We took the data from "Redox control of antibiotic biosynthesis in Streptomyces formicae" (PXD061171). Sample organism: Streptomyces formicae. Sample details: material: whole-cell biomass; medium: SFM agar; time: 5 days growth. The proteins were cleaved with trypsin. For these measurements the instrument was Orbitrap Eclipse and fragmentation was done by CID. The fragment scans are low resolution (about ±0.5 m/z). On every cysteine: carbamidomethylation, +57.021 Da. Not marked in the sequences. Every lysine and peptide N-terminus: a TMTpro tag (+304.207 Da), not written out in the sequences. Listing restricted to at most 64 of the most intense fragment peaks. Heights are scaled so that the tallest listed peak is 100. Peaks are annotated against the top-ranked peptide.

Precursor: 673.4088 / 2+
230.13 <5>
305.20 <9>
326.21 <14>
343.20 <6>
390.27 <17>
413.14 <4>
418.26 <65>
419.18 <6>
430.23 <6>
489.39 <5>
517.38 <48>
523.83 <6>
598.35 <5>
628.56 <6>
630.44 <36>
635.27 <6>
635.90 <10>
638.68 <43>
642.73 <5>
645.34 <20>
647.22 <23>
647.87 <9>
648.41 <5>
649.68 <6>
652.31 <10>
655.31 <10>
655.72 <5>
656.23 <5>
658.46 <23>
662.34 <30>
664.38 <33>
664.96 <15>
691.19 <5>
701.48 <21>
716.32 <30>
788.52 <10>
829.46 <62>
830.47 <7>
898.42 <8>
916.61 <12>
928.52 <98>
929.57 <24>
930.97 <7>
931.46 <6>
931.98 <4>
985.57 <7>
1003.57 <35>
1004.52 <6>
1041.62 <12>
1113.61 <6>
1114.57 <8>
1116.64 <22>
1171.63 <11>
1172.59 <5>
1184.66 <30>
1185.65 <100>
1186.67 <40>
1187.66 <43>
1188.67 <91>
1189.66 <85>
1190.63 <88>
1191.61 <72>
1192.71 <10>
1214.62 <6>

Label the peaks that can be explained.
343.20 y3, 430.23 y4, 645.34 y6, 716.32 y7, 829.46 y8, 928.52 y9, 418.26 b1, 517.38 b2, 630.44 b3, 701.48 b4, 788.52 b5, 916.61 b6, 1003.57 b7, 1171.63 b9, 326.21 y3-NH3, 413.14 y4-NH3, 985.57 b7-H2O, 390.27 a1, 489.39 a2, 664.38 precursor-H2O++, 419.18 b1 isotope, 830.47 y8 isotope, 929.57 y9 isotope, 1004.52 b7 isotope, 1172.59 b9 isotope

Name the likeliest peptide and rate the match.
LVLASQSPAR
Chance of being right: 99%

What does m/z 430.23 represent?
That's y4 at m/z 430.23, in other words the last 4 residues (SPAR), charge 1+.

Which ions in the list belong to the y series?
y3, y4, y6, y7, y8 and y9.

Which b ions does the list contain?
b1, b2, b3, b4, b5, b6, b7 and b9.